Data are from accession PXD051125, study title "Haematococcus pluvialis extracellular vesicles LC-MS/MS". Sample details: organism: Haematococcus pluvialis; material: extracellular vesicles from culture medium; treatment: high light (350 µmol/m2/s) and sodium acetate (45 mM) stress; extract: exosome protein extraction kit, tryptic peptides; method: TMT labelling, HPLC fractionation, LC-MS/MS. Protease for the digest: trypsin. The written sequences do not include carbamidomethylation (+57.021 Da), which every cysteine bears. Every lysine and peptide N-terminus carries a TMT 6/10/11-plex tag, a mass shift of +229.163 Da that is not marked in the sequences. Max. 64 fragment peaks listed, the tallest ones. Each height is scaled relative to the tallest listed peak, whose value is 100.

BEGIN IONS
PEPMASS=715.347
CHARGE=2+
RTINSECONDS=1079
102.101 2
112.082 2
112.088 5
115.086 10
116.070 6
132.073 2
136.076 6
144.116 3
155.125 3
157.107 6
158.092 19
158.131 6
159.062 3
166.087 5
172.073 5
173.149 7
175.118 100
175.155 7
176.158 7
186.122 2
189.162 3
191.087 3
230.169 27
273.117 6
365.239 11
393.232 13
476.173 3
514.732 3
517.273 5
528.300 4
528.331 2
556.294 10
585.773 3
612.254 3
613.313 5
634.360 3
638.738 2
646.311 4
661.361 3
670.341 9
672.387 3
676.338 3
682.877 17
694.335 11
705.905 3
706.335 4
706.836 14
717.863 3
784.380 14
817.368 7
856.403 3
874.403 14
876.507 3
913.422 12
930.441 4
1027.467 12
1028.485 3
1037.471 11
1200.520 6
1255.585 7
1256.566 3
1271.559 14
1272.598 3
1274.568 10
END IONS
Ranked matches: {"YYGGNENIDR": "99%"}
Molecular formula: C59[13C]4H93N16[15N]O21
Monoisotopic mass: 1428.6836 Da
Protein: Serine hydroxymethyltransferase (HaLaN_32158, A0A6A0AIW1)
Residues: 60-69
Order not shown by the fragments: I8-D9
What each peak is:
m/z 175.118: y1
m/z 230.169: whole tag
m/z 158.092: y1-NH3
m/z 784.380: b5
m/z 874.403: y8
m/z 706.836: precursor-NH3²⁺
m/z 393.232: b1
m/z 1027.467: b7
m/z 913.422: b6
m/z 1037.471: y9
m/z 365.239: a1
m/z 556.294: b2
m/z 670.341: b4
m/z 817.368: y7
m/z 1255.585: b9
m/z 273.117: y2-NH3
m/z 136.076: imm. Y
m/z 157.107: y1-H2O
m/z 613.313: b3
m/z 517.273: y4
m/z 528.300: a2
m/z 646.311: y5
m/z 706.335: precursor-H2O²⁺
m/z 856.403: y8-H2O